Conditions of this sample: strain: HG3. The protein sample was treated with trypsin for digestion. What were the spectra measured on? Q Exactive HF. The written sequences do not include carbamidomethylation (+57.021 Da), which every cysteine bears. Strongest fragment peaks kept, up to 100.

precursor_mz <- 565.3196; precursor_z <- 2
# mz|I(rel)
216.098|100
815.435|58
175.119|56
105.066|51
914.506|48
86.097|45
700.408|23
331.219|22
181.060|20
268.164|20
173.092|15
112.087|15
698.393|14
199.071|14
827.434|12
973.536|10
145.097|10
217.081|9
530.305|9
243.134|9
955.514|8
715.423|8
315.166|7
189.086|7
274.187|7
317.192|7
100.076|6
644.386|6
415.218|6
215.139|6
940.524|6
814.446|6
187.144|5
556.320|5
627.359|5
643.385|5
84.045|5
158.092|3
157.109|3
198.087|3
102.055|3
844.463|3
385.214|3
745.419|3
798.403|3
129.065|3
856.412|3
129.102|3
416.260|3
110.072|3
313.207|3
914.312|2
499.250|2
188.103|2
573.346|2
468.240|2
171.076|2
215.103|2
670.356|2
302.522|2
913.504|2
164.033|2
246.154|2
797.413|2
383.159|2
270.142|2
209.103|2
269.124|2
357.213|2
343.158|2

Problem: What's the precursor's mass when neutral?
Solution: Applying (m/z − 1.00728) × 2 yields 1128.625 Da.

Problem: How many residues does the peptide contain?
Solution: A total of 10 residues.

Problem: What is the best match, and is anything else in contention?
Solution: ATLEAALERR, probability 99%

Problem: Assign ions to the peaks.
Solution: {"y1": 175.119, "y2": 331.219, "y4": 573.346, "y5": 644.386, "y6": 715.423, "y7": 844.463, "b2": 173.092, "b4": 415.218, "b9": 955.514, "y1-H2O": 157.109, "y1-NH3": 158.092, "y2-H2O": 313.207, "y5-NH3": 627.359, "y6-NH3": 698.393, "y7-NH3": 827.434, "y8-NH3": 940.524, "b3-H2O": 268.164, "b5-H2O": 468.240, "a2": 145.097, "precursor-H2O++": 556.320, "imm E-H2O": 84.045, "imm L/I": 86.097, "imm E": 102.055, "imm R-NH3": 112.087}

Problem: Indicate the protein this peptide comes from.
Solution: L-aspartate oxidase (MLI01_29640, A0A4Y4BB79, Microbacterium maritypicum), residues 510 to 519; number of other genes with the same peptide: 1.